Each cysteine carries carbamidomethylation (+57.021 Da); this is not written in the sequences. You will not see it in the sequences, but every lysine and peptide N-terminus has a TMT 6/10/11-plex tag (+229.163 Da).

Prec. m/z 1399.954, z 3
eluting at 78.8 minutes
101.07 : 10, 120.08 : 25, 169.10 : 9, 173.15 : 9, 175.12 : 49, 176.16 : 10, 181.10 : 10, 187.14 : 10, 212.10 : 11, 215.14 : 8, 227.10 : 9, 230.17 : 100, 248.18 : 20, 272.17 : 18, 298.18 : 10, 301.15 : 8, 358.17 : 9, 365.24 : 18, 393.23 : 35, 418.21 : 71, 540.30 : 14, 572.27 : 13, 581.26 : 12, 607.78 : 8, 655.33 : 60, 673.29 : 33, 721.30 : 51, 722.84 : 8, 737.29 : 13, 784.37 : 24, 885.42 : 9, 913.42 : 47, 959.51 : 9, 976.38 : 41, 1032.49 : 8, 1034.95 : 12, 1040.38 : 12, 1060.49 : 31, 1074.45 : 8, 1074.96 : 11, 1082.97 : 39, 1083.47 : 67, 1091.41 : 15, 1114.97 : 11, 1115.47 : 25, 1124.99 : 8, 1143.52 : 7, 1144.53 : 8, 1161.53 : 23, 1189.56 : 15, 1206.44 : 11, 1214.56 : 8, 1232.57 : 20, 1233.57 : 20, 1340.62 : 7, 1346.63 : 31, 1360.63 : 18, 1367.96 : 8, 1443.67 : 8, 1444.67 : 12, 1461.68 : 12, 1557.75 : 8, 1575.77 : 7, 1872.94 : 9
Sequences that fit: {"YFDEEFTAQTITIT(+79.97)PPEKYDDDGM(+15.99)DGMDNER": "55%", "YFDEEFTAQTITIT(+79.97)PPEKYDDDGMDGM(+15.99)DNER": "25%", "YFDEEFTAQTIT(+79.97)ITPPEKYDDDGM(+15.99)DGMDNER": "15%"}
The doubt is over which residue is modified.
Taxon: Mus musculus
Identified fragments (top candidate): whole tag = 230.17, y3 = 418.21, y17-CH4SO^2+ isotope = 1083.47, b3 = 655.33, y6 = 721.30, y1 = 175.12, b5 = 913.42, y9-CH4SO = 976.38, y17-CH4SO^2+ = 1082.97, b1 = 393.23, b6 = 1060.49, immonium F = 120.08, y17^2+ isotope = 1115.47, b4 = 784.37, b7 = 1161.53, b8 isotope = 1233.57, b8 = 1232.57, a1 = 365.24, b9 = 1360.63, y10-CH4SO = 1091.41, b2 = 540.30, y9 = 1040.38, b10 = 1461.68, b10-H2O isotope = 1444.67, y17^2+ = 1114.97, y11-CH4SO = 1206.44, int. TI-CO = 187.14, immonium Q = 101.07, int. PE = 227.10, a5 = 885.42, int. PPEKYD = 959.51, int. TAQ = 301.15, b7-H2O isotope = 1144.53, b10-H2O = 1443.67, a6 = 1032.49, b8-H2O = 1214.56, int. TI = 215.14, b7-H2O = 1143.52

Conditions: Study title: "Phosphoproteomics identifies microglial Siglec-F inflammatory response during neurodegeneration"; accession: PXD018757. Sample origin: Mus musculus. Sample conditions: method: TMT labelled, phosphopeptide enrichment, LC-MS/MS. The protease here was trypsin. Ions fragmented via HCD.